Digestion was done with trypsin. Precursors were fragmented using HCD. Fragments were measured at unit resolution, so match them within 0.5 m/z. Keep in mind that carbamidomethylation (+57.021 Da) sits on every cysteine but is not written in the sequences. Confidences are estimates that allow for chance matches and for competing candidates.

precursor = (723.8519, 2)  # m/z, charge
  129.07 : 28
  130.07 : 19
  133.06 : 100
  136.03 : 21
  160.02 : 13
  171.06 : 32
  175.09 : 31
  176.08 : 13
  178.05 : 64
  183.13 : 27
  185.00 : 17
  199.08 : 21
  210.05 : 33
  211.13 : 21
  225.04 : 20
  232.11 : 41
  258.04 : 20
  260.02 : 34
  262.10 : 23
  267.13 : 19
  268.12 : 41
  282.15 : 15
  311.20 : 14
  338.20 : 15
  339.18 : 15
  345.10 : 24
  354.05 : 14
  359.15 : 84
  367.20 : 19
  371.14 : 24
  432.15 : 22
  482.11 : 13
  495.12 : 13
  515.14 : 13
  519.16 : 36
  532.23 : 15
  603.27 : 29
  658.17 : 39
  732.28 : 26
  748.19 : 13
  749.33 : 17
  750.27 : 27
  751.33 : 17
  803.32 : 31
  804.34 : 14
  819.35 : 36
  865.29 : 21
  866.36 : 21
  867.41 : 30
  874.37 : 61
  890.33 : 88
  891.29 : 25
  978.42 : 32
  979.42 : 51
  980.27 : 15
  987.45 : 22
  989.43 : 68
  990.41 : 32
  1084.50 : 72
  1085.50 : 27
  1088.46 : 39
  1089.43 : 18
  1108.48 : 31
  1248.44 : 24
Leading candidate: VVCVVAANDAGESR
Assignment confidence: 0.99
Modifications: only the fixed ones
Theoretical neutral mass: 1445.6933 Da
Mass error: -2.8 ppm
Explained intensity: 31%
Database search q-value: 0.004
Precursor neutral mass: 1445.689 Da
Specificity: one end was not made by the enzyme
Order taken from the database: N8-D9, A10-E12
Ion assignments:
171.06 → a2
175.09 → y1
199.08 → b2
262.10 → y2
359.15 → b3
495.12 → y10++
519.16 → y5
748.19 → y7
819.35 → y8
890.33 → y9
891.29 → y9 isotope
989.43 → y10
990.41 → y10 isotope
1088.46 → y11
1089.43 → y11 isotope
1248.44 → y12